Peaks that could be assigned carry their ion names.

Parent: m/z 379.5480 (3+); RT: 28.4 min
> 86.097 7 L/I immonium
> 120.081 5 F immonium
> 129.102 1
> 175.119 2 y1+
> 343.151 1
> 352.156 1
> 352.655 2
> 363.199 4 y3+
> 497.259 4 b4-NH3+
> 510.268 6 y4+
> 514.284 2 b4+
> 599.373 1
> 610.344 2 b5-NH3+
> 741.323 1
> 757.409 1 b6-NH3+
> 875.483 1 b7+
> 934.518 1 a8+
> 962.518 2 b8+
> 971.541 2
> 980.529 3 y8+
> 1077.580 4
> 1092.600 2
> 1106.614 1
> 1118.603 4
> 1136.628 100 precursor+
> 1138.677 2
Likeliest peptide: RRSNIFTSR (more likely than not, 75%); else RRSNLFTSR (less likely, 20%)
The I/L forms fit the peaks equally well.
Measured neutral mass: 1135.622 Da

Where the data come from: Organism: Homo sapiens. Sample conditions: material: lung tumor tissue; clinical group: non-small cell lung carcinoma; extract: MHC class I immunoprecipitation (W6/32), eluted peptides. The spectra come from peptides that were not subjected to protease digestion. Spectra were acquired on orbitrap.